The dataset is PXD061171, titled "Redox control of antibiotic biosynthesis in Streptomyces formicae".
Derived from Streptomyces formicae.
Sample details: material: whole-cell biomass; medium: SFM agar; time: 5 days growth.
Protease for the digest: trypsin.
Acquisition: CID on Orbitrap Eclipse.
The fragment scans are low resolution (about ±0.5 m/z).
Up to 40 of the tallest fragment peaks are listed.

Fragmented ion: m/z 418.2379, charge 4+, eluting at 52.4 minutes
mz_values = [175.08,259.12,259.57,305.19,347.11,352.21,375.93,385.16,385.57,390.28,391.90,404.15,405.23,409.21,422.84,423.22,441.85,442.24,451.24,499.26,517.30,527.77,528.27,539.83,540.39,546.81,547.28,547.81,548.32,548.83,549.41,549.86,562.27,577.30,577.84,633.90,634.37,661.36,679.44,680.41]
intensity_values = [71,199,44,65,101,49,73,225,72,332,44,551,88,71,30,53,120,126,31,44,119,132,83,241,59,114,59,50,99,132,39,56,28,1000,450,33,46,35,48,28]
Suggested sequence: [TMTpro]-NHGTAVIGVIGGDR
Match confidence: fairly confident
PTMs: a TMTpro tag on the N-terminus
Monoisotopic mass: 1668.9232 Da
Mass error: -0.4 ppm
Bond coverage: 5 of 13
Fragment assignments:
  577.30 b9++
  404.15 y4
  259.12 y5++
  548.83 y12-H2O++
  527.77 b8++
  517.30 y5
  347.11 y3
  405.23 y4 isotope
  175.08 y1
  633.90 b10++